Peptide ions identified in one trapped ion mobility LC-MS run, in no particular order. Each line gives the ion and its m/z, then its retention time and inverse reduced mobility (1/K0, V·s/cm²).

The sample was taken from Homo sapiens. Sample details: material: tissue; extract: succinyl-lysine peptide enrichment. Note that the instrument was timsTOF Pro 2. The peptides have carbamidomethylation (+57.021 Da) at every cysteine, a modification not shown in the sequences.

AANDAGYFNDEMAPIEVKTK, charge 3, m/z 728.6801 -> 1/K0 0.993, RT 36.9 min
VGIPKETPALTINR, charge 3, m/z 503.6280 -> 1/K0 0.805, RT 30.0 min
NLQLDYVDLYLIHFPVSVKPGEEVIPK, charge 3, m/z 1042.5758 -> 1/K0 1.166, RT 58.5 min
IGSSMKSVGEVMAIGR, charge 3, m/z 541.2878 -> 1/K0 0.821, RT 33.0 min
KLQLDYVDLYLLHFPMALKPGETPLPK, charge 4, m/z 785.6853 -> 1/K0 1.036, RT 57.4 min
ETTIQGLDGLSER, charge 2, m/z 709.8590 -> 1/K0 1.002, RT 33.1 min
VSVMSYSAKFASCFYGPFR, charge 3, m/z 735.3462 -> 1/K0 0.922, RT 51.6 min
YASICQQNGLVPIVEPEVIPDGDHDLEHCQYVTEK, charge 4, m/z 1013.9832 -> 1/K0 1.092, RT 48.4 min
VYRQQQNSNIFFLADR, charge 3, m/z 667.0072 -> 1/K0 0.949, RT 57.7 min